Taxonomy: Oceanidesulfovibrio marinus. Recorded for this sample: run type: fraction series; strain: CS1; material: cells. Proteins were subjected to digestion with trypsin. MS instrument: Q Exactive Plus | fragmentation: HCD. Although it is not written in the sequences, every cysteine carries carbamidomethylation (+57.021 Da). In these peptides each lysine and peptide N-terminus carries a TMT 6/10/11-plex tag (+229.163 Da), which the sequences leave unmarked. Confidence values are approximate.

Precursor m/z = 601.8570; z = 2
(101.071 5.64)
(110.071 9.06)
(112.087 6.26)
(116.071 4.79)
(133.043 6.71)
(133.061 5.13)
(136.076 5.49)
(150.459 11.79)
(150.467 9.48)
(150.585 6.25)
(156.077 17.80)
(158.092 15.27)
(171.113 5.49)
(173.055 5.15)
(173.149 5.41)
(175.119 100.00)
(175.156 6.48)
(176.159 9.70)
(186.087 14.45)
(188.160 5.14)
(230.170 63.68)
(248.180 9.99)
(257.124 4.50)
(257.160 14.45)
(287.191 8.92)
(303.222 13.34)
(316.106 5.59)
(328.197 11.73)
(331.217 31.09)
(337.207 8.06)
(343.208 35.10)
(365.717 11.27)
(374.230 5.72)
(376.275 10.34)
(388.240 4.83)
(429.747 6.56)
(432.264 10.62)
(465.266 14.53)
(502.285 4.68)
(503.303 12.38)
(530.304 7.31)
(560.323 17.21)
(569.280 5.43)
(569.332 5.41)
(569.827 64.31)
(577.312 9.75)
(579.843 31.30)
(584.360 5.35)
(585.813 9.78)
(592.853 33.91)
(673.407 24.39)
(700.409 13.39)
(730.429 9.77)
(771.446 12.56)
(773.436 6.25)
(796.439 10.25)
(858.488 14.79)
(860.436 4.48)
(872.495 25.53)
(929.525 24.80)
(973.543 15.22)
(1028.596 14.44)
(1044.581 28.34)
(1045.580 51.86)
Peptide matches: {"TTAGIGQAVR": "99%"}
Molecular formula: C48[13C]4H92N15[15N]O16 | Precursor error: +1.1 ppm | Matched intensity: 51% | Cleavages seen: 9 of 9 | Organism: Oceanidesulfovibrio marinus | Observed mass: 1201.699 Da | Order not shown by the fragments: none
Fragment ions:
(101.071 5.64) Imm-Q
(110.071 9.06) n/a
(112.087 6.26) Imm-R-NH3
(116.071 4.79) n/a
(133.043 6.71) n/a
(133.061 5.13) n/a
(136.076 5.49) n/a
(150.459 11.79) n/a
(150.467 9.48) n/a
(150.585 6.25) n/a
(156.077 17.80) n/a
(158.092 15.27) y1-NH3
(171.113 5.49) GI internal
(173.055 5.15) n/a
(173.149 5.41) n/a
(175.119 100.00) y1
(175.156 6.48) n/a
(176.159 9.70) n/a
(186.087 14.45) GQ internal
(188.160 5.14) n/a
(230.170 63.68) intact tag
(248.180 9.99) n/a
(257.124 4.50) GQA internal
(257.160 14.45) y2-NH3
(287.191 8.92) n/a
(303.222 13.34) a1
(316.106 5.59) n/a
(328.197 11.73) y3-NH3
(331.217 31.09) b1
(337.207 8.06) n/a
(343.208 35.10) n/a
(365.717 11.27) n/a
(374.230 5.72) n/a
(376.275 10.34) n/a
(388.240 4.83) n/a
(429.747 6.56) n/a
(432.264 10.62) b2
(465.266 14.53) n/a
(502.285 4.68) n/a
(503.303 12.38) b3
(530.304 7.31) y5
(560.323 17.21) b4
(569.280 5.43) n/a
(569.332 5.41) n/a
(569.827 64.31) n/a
(577.312 9.75) n/a
(579.843 31.30) n/a
(584.360 5.35) n/a
(585.813 9.78) n/a
(592.853 33.91) p-H2O++
(673.407 24.39) b5
(700.409 13.39) y7
(730.429 9.77) b6
(771.446 12.56) y8
(773.436 6.25) n/a
(796.439 10.25) n/a
(858.488 14.79) b7
(860.436 4.48) n/a
(872.495 25.53) y9
(929.525 24.80) b8
(973.543 15.22) n/a
(1028.596 14.44) b9
(1044.581 28.34) n/a
(1045.580 51.86) n/a